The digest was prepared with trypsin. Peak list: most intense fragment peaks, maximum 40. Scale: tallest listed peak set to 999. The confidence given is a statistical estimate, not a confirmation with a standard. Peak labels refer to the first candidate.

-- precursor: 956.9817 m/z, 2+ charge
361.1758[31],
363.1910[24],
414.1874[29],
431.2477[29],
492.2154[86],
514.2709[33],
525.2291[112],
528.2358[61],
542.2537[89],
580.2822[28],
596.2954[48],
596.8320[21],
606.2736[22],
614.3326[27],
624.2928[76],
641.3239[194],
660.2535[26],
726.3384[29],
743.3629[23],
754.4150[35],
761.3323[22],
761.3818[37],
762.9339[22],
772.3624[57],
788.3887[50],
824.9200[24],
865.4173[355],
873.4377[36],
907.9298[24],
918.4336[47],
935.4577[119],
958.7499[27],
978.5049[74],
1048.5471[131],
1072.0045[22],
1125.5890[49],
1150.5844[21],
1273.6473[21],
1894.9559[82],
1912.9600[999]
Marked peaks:
mz,ion
361.18,y3
492.22,y4
865.42,y7
978.50,y8
1125.59,y9
542.25,b5
641.32,b6
788.39,b7
935.46,b8
1048.55,b9
525.23,b5-NH3
624.29,b6-NH3
918.43,b8-NH3
1912.96,p
Suggested sequence: LGENQVFFLPYLMGER, 90%
Formula: C89H133N21O24S; Theoretical neutral mass: 1911.9553 Da; Matched intensity: 74%; Backbone bonds with an ion: 7 of 15; Precursor neutral mass: 1911.949 Da; Stretches of unproven order: L1-Q5, P10-L12, G14-R16